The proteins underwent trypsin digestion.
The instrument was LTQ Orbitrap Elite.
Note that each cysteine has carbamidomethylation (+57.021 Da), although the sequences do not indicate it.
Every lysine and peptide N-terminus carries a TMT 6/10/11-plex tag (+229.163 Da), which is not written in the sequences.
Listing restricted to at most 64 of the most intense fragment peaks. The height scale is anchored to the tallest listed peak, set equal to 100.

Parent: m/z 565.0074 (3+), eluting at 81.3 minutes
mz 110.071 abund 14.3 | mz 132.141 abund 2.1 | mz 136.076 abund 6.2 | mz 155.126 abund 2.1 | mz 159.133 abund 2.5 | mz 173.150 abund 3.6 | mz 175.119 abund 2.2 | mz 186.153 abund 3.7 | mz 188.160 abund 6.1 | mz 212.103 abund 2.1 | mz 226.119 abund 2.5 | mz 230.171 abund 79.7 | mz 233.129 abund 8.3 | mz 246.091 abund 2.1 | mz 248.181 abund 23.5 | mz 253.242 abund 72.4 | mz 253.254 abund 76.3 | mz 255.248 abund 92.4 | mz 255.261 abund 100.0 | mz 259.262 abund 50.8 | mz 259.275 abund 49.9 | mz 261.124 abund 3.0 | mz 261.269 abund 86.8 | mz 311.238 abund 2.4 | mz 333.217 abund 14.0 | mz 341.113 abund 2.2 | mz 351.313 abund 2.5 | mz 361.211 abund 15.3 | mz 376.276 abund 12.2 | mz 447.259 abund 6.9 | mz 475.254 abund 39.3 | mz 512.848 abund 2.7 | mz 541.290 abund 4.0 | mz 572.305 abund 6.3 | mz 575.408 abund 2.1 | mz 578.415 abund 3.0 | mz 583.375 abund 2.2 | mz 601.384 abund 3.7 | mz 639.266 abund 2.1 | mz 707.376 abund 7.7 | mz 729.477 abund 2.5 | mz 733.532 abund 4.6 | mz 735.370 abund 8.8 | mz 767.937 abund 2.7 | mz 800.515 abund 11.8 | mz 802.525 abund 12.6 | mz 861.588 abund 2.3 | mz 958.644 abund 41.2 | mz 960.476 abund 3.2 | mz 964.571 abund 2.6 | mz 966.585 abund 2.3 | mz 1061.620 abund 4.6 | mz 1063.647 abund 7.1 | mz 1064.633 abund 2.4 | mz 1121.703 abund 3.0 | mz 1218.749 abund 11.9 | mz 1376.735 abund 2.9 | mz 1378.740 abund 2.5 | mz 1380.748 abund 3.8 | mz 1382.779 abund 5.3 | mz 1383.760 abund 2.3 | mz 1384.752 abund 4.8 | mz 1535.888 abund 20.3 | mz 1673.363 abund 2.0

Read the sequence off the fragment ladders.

In neutral form, the 3+ precursor at m/z 565.0074 has a mass of 1692.000 Da.

y ladder as read from the C-terminus, with water plus a proton (19.018) as the base:
y1 376.276: +357.258 = K(+229.16)
y2 733.532: +357.256 = K(+229.16)
y3 861.588: +128.056 = Q
y4 958.644: +97.056 = P
y5 1121.703: +163.059 = Y
y6 1218.749: +97.046 = P
From the final y ion to the full peptide (MH+): 474.26 = maybe M + N, after taking off the terminal +229.16; order not shown

From a start of one proton (1.007), the b ions read from the N-terminal end:
b1 361.211: +360.204 = M with the terminal +229.16
b2 475.254: +114.043 = N
b3 572.305: +97.051 = P
b4 735.370: +163.065 = Y
b6 960.476: +225.106 = maybe P + Q; order not shown
Delta (MH+ - H2O - last b): 714.52 = maybe K(+229.16) + K(+229.16)

Record: peptide MNPYPQKK, matched; mass 1692.000 Da, calculated.

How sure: 90%
Marked peaks:
136.08 → Y immonium
230.17 → tag ion
333.22 → a1
361.21 → b1
376.28 → y1
447.26 → a2
475.25 → b2
572.31 → b3
707.38 → a4
733.53 → y2
735.37 → b4
861.59 → y3
958.64 → y4
960.48 → b6
1121.70 → y5
1218.75 → y6